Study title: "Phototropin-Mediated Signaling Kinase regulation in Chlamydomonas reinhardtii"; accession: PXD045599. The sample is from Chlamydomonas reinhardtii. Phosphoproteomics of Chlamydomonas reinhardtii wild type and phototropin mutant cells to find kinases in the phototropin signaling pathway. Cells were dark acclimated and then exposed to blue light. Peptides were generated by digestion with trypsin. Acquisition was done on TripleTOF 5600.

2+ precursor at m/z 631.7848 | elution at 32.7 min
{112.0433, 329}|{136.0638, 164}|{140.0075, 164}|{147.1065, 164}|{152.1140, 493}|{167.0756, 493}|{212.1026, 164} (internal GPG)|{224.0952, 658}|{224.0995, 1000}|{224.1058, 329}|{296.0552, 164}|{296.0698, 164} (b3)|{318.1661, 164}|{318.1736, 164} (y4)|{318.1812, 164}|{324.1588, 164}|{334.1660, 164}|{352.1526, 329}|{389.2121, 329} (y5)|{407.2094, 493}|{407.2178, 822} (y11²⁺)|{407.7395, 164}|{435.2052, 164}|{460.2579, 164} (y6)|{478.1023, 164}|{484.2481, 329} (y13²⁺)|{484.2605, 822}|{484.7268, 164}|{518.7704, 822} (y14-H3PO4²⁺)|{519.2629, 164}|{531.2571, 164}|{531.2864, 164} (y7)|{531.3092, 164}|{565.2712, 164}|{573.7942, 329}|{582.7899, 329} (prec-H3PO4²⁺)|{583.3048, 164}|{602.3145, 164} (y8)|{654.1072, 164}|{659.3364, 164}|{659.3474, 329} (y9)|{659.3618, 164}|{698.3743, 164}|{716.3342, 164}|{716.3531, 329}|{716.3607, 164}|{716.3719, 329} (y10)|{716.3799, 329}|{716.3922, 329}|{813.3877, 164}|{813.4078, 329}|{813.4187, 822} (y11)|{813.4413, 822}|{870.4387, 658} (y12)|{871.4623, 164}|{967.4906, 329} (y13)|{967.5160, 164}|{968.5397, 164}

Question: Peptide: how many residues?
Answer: A total of 16 residues.

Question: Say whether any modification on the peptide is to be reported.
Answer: Yes. To report: phosphorylation on S3.

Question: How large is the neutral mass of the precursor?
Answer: 1261.555 Da [(m/z − 1.00728) × 2].

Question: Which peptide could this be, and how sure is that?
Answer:
#1 AGS[Phospho]PGPGGAAAAGGGK (99%)

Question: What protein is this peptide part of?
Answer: RNA helicase (CHLRE_07g349100v5, A0A2K3DL77), residues 158 to 173.

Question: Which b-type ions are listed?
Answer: b3.

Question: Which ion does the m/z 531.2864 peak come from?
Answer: The peak at m/z 531.2864 belongs to y7, i.e. the last 7 residues (AAAGGGK), charge 1+.

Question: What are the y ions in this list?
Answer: y4, y5, y6, y7, y8, y9, y10, y11, y12 and y13.